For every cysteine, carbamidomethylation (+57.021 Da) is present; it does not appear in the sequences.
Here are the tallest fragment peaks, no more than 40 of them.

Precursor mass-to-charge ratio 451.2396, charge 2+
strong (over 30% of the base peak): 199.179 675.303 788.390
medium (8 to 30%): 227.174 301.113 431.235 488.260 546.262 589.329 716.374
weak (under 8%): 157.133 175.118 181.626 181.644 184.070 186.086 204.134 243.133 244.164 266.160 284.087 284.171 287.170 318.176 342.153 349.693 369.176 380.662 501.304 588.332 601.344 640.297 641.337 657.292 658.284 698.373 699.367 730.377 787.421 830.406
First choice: LLEDQQR
Confidence in the match: high
Modifications: none; Formula: C37H64N12O14; Theoretical neutral mass: 900.4665 Da; Error: -2.0 ppm; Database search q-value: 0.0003; Protein match: SWI/SNF chromatin-remodeling complex subunit SWI1 (SWI1, P09547); Protein positions: 625-631; Protein's organism: Saccharomyces cerevisiae; Measured neutral mass: 900.465 Da; Stretches of unproven order: none
Peak identities:
* 175.12 = y1+
* 431.24 = y3+
* 546.26 = y4+
* 675.30 = y5+
* 788.39 = y6+
* 227.17 = b2+
* 657.29 = y5-H2O+
* 658.28 = y5-NH3+
* 199.18 = a2+
* 243.13 = internal LE
Probable second peptide in the scan: ANDIGFHK (2+), giving b2+ 186.09, y2+ 284.17, b3+ 301.11, y4+ 488.26, y5+ 601.34, y6+ 716.37

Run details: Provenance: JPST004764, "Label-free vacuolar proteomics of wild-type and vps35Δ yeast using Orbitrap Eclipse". Organism(s): Saccharomyces cerevisiae. The sample: strain: BY4741; material: isolated vacuoles; genotype: vps35 deletion; time: stationary phase. Digest: trypsin. Data were collected with HCD fragmentation on Orbitrap Eclipse.